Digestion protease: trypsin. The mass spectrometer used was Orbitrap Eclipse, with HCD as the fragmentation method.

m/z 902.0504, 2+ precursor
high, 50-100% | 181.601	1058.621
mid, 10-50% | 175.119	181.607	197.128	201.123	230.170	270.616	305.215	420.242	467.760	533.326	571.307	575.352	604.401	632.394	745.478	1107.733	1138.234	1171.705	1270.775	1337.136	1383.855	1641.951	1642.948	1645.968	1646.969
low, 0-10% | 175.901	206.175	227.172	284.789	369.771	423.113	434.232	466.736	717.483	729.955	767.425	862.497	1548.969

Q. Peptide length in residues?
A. Its length is 14 residues.

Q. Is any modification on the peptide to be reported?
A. Yes, this peptide carries a TMTpro tag on the N-terminus.

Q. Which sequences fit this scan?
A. [TMTpro]-DLVLPVVTSSTIVR
Est. probability: 0.99
Close rivals: none

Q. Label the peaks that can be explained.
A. y(10)+ at 1058.62, b(3)+ at 632.39, y(13)+ at 1383.86, b(4)+ at 745.48, b(1)+ at 420.24, b(2)+ at 533.33, y(11)+ at 1171.71, y(1)+ at 175.12, y(12)+ at 1270.78, whole tag at 305.22, VT internal at 201.12, a(3)+ at 604.40, PVVTSS internal at 571.31, y(5)+ at 575.35, PV internal at 197.13, y(8)+ at 862.50, a(4)+ at 717.48